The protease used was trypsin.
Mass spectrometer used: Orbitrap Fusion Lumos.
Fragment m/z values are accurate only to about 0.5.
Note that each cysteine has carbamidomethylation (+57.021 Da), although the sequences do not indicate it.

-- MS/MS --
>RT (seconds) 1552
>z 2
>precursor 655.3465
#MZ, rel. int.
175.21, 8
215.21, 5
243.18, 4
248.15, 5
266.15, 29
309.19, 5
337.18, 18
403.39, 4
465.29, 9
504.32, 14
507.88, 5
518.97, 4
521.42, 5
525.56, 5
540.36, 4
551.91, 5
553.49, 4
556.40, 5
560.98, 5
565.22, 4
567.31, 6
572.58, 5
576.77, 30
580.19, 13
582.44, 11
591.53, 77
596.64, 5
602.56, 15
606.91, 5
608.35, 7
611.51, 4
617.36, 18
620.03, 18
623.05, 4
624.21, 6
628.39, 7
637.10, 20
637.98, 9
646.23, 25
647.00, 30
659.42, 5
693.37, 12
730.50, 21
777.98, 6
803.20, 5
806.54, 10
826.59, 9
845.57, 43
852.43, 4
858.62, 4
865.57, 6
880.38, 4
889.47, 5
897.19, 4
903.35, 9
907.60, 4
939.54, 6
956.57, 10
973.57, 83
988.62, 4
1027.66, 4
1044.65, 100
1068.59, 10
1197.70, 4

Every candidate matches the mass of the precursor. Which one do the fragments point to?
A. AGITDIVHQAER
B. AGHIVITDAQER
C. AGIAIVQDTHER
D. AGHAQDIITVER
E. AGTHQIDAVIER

AGHAQDIITVER (D).

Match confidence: firm, 99%
Ions assigned:
y1+	175.21
b3-H2O+	248.15
b3+	266.15
a4+	309.19
b4+	337.18
y3+	403.39
b5+	465.29
y4+	504.32
b6+	580.19
y10-H2O++	582.44
y10++	591.53
y5+	617.36
y11++	620.03
parent-H2O++	646.23
b7+	693.37
y6+	730.50
b8+	806.54
y7+	845.57
b9-H2O+	889.47
b9+	907.60
y8-NH3+	956.57
y8+	973.57
b10-H2O+	988.62
y9-NH3+	1027.66
y9+	1044.65